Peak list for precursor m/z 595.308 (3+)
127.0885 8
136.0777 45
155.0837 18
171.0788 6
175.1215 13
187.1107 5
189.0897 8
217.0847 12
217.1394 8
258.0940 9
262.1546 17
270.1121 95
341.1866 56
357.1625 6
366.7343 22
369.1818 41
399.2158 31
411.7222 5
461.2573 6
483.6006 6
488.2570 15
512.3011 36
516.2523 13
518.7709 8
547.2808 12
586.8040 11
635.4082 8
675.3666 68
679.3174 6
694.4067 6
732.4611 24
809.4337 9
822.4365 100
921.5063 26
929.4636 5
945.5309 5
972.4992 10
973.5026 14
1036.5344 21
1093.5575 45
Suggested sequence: GDYPC[+57.0215]VSSSVPPHLLR 0.60; or another sequence or form 0.40
Neutral mass: 1782.902 Da
Fragment annotation:
ion	m/z
immonium Y	136.08
y1	175.12
y6 2+	366.73
y5	635.41
y6	732.46

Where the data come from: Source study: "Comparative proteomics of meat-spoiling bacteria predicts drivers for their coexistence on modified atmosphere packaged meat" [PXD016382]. Recorded for this sample: material: bacterial cells; medium: meat simulation medium; time: exponential growth phase. Protease: trypsin. For these measurements the instrument was Q Exactive HF-X and fragmentation was done by HCD.